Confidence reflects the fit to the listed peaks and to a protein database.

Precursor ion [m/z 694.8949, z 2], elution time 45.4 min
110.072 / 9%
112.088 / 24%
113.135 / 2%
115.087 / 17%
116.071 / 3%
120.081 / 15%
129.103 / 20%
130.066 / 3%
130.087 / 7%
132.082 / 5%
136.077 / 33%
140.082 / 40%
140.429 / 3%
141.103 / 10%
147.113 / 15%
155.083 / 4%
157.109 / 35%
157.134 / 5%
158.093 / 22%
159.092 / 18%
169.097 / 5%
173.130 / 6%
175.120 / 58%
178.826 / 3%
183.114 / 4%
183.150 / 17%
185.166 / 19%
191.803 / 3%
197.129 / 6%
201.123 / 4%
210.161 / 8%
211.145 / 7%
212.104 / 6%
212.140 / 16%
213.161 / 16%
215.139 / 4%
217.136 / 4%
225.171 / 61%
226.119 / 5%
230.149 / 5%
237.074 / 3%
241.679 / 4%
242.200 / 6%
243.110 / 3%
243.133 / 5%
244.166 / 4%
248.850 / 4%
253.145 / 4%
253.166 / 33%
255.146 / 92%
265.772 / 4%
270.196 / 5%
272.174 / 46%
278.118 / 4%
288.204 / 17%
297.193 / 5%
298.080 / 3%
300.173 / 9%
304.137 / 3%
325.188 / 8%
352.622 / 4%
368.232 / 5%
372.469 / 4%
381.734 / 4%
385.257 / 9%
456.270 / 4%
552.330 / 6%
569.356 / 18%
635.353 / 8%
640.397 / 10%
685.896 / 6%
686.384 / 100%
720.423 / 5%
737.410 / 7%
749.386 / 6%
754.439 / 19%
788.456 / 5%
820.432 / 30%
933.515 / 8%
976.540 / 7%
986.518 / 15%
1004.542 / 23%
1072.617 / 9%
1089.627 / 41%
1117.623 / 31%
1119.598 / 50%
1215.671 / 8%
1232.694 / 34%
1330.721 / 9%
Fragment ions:
ion	m/z
y1	175.120
y2	272.174
y3	385.257
y5	635.353
y6	749.386
y7	820.432
y8	933.515
y9	1119.598
y10	1232.694
b2	270.196
b3	456.270
b4	569.356
b5	640.397
b6	754.439
b8	1004.542
b9	1117.623
y1-H2O	157.109
y1-NH3	158.093
y2-NH3	255.146
y3-NH3	368.232
y10-NH3	1215.671
b2-NH3	253.166
b4-NH3	552.330
b6-NH3	737.410
b8-H2O	986.518
a2	242.200
a8	976.540
a9	1089.627
p-H2O++	685.896
p-NH3++	686.384
internal SL-CO	173.130
internal SL-H2O	183.114
internal LP-CO	183.150
internal SL	201.123
internal LP	211.145
internal LW	300.173
R-NH3 immonium	112.088
Y immonium	136.077
W immonium	159.092
Likeliest peptide: RLWIANYSLPR, 99%
Mods: none
Calculated mass: 1387.7725 Da
Precursor error: +2.0 ppm
Cleavages seen: 9 of 10
Taxon: Homo sapiens
Neutral mass: 1387.775 Da

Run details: Biological source: Homo sapiens. Acquired with HCD fragmentation.